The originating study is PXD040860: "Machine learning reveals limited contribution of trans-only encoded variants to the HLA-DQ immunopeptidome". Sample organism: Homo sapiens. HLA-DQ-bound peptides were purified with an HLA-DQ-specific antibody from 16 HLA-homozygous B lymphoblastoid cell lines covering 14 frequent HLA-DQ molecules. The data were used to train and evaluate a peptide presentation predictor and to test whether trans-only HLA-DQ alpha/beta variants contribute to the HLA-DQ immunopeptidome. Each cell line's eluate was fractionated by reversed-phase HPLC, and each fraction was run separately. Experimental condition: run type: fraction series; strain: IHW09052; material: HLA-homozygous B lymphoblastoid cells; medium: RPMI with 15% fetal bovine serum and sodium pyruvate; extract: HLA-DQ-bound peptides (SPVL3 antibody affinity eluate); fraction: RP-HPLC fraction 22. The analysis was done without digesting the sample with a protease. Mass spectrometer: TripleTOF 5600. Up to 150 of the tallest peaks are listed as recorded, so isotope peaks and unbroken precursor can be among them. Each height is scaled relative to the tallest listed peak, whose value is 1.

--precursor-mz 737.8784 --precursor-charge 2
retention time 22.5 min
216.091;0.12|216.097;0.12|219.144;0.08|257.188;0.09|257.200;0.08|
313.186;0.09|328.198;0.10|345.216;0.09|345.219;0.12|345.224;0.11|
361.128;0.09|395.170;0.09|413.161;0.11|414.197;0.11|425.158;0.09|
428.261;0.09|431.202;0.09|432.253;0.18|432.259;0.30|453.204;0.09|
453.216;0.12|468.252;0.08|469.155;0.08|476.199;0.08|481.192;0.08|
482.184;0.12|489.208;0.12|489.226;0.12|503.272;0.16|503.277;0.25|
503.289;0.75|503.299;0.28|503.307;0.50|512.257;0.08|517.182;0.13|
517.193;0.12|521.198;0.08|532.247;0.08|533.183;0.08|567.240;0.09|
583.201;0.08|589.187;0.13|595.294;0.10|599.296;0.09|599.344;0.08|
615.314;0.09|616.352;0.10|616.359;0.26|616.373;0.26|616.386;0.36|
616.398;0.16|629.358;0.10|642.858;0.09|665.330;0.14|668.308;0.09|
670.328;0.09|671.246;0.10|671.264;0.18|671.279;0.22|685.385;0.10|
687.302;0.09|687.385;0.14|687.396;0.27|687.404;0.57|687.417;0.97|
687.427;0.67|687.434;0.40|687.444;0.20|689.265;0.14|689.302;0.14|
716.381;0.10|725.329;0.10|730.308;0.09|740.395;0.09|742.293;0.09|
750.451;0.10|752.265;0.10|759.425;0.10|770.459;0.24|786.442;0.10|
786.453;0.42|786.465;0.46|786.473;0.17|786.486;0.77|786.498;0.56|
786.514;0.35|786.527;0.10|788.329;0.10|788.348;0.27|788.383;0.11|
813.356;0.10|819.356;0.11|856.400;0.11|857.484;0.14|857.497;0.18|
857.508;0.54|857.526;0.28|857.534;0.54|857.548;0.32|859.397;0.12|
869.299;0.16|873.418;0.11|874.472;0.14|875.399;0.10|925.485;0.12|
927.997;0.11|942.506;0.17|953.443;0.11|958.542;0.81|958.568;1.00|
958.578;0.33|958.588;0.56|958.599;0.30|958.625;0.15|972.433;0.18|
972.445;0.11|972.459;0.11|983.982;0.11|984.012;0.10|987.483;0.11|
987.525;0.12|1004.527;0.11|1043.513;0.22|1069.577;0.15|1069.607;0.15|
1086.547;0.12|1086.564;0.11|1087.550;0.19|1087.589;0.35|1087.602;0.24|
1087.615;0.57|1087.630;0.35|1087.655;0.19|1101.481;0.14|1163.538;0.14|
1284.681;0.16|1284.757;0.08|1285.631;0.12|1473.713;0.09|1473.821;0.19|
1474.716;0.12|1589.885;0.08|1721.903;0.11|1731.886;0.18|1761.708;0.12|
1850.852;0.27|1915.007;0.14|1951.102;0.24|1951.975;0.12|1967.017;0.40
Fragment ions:
  328.198 y3-NH3
  345.224 y3
  428.261 internal IASR
  432.259 y4
  503.289 y5
  517.193 b5
  599.344 y6-NH3
  616.373 y6
  642.858 y13-H2O++
  671.264 b7-H2O
  687.417 y7
  689.265 b7
  786.486 y8
  788.348 b8
  857.526 y9
  859.397 b9
  958.568 y10
  972.459 b10
  1043.513 b11
  1069.607 y11-H2O
  1087.615 y11
  1284.681 y13-H2O
Proposed peptides:
1. GDSQETAVAIASRLG, probability 0.99
Modified residues: none; Formula: C60H103N19O24; Theoretical neutral mass: 1473.7423 Da; Share of listed intensity explained: 23%; Bonds covered: 9 of 14; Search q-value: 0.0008; Source protein: Calcium-transporting ATPase type 2C member 1 (ATP2C1, P98194); Location: 571-585